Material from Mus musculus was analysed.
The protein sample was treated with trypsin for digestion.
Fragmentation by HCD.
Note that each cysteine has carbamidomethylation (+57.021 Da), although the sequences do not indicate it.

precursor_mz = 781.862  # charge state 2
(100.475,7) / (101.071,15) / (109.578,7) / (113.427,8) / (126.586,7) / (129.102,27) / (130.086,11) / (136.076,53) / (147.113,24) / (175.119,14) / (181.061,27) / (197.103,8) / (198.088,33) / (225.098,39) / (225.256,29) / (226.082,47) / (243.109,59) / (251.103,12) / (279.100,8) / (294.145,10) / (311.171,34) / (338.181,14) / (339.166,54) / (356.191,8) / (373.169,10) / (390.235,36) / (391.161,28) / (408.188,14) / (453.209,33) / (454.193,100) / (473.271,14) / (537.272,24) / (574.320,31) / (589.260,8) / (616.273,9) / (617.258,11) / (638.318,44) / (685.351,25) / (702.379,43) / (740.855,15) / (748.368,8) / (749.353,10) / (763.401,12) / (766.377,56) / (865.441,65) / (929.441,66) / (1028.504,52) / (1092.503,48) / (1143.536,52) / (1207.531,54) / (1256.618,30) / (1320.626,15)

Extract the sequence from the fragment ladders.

The precursor at m/z 781.862, charge 2+, has a neutral mass of 1561.709 Da.

y series, reading in from the C-terminus, initial value water plus a proton (19.018):
y1 147.113: +128.095 = K
y? 390.235: +243.122 = a gap, perhaps D + K, or R + S
y? 537.272: +147.037 = M(+15.99)
y? 638.318: +101.046 = T
y? 766.377: +128.059 = Q
y? 929.441: +163.064 = Y
y? 1092.503: +163.062 = Y
y? 1207.531: +115.028 = D
y? 1320.626: +113.095 = L/I
What remains between the final y ion and the whole peptide (MH+)? 242.09 = a gap, perhaps N + Q

From a start of one proton (1.007), the b ions read from the N-terminal end:
b2 243.109: +242.102 = a gap, perhaps N + Q
b3 356.191: +113.082 = L/I

So far the sequence reads (242.102 Da)LDYYQTM(+15.99)(243.122 Da)K, with masses in place of the unread parts. L is written for L/I.

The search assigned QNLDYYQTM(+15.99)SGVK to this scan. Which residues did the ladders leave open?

The gap of 242.102 is QN, calculated 242.102.
The gap of 243.122 is SGV, calculated 243.122.
Its calculated mass is 1561.708 Da, and the precursor gives 1561.709.

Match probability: 99%
Peak labels: 454.193 [b4-NH3], 929.441 [y8], 865.441 [y8-CH4SO], 243.109 [b2], 766.377 [y7], 339.166 [b3-NH3], 1207.531 [y10], 136.076 [Imm-Y], 1028.504 [y9-CH4SO], 1143.536 [y10-CH4SO], 1092.503 [y9], 226.082 [b2-NH3], 638.318 [y6], 702.379 [y7-CH4SO], 225.098 [b2-H2O], 390.235 [y4], 453.209 [b4-H2O], 574.320 [y6-CH4SO], 1256.618 [y11-CH4SO], 129.102 [y1-H2O], 147.113 [y1], 537.272 [y5], 101.071 [a1], 1320.626 [y11], 338.181 [b3-H2O], 473.271 [y5-CH4SO], 251.103 [internal-DY-CO], 130.086 [y1-NH3], 617.258 [b5-NH3], 749.353 [y7-NH3], 616.273 [b5-H2O], 279.100 [internal-DY], 748.368 [y7-H2O], 356.191 [b3]